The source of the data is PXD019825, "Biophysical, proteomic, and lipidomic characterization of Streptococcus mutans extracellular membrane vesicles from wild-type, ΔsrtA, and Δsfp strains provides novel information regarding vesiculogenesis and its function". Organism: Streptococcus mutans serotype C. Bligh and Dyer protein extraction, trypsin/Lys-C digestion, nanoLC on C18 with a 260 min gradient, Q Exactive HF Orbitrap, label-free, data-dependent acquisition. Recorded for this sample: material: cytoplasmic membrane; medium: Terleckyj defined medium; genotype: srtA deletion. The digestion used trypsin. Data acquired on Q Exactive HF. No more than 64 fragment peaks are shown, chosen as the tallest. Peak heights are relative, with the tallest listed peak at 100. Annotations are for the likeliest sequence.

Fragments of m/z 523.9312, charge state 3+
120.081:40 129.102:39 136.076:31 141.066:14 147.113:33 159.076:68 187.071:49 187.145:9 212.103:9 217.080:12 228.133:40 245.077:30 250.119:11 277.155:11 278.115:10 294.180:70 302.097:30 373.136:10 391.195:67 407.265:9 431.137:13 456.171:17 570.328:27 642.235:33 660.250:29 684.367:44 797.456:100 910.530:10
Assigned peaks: y1 +K at 147.11, y2 +F at 294.18, y3 +L at 407.27, y4 +Y at 570.33, y5 +N at 684.37, y6 +L at 797.46, y7 +I at 910.53, b2 +DA at 187.07, b3 +D at 302.10, b4 +E at 431.14, b6 +QT at 660.25, y1-H2O at 129.10, y2-NH3 at 277.16, b6-H2O at 642.24, a2 at 159.08, int. DE-CO at 217.08, int. LN at 228.13, int. DE at 245.08, int. NY-CO at 250.12, int. NY at 278.12, int. DEQ at 373.14, int. LNY at 391.20, Imm-F at 120.08, Imm-Y at 136.08
Likeliest peptide: DADEQTILNYLFK
Conf.: 0.99
Modifications: none; Chemical formula: C71H108N16O24; Calculated monoisotopic mass: 1568.7722 Da; Error: -0.3 ppm; Backbone bonds with an ion: 10 of 12; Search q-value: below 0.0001; Protein's organism: Streptococcus mutans; Precursor neutral mass: 1568.772 Da